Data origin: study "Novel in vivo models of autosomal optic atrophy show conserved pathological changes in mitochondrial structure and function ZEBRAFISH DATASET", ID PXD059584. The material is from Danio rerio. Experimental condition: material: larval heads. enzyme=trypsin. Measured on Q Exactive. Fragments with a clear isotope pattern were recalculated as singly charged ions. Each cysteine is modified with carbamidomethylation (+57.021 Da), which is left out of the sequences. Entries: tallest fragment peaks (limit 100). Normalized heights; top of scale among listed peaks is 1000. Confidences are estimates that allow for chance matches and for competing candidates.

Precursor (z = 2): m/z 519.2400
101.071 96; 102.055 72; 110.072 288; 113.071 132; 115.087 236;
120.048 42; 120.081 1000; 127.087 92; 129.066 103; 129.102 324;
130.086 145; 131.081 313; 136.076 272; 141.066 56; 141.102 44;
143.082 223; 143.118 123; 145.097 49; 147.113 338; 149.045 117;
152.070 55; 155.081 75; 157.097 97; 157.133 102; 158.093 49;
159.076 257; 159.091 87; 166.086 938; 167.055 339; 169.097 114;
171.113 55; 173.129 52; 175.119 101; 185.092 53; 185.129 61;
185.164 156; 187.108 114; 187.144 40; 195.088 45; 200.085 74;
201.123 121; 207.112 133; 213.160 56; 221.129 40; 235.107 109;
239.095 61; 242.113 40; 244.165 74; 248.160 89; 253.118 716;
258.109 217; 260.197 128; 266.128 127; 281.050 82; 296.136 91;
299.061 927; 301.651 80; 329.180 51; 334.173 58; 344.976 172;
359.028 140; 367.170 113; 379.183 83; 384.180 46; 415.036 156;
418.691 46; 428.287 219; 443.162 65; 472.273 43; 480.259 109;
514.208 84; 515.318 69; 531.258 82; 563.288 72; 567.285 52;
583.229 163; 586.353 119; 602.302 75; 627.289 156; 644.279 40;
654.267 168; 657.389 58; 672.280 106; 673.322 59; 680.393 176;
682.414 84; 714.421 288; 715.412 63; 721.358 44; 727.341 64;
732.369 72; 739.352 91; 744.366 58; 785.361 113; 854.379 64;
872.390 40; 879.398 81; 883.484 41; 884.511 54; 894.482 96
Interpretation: GTM(ox)TGHALSF
Match confidence: confident, 98%
Elemental formula: C44H68N12O15S
Calculated monoisotopic mass: 1036.4648 Da
Precursor error: +0.6 ppm
Explained intensity: 35%
Bonds covered: 5 of 9
Precursor neutral mass: 1036.465 Da
Order not shown by the fragments: G1-T2, T4-A7
Marked peaks: 120.081 [imm(F)] | 166.086 [y1] | 253.118 [y2] | 131.081 [a2] | 110.072 [imm(H)] | 159.076 [b2] | 654.267 [b7-H2O] | 583.229 [b6-H2O] | 367.170 [int(TGHA)] | 785.361 [b8] | 235.107 [y2-H2O] | 672.280 [b7] | 296.136 [int(TGH)] | 879.398 [y8] | 732.369 [y7] | 854.379 [b9-H2O] | 141.066 [b2-H2O] | 384.180 [b8-H2O++] | 721.358 [b8-CH4SO] | 644.279 [a7] | 242.113 [b3-CH4SO] | 872.390 [b9]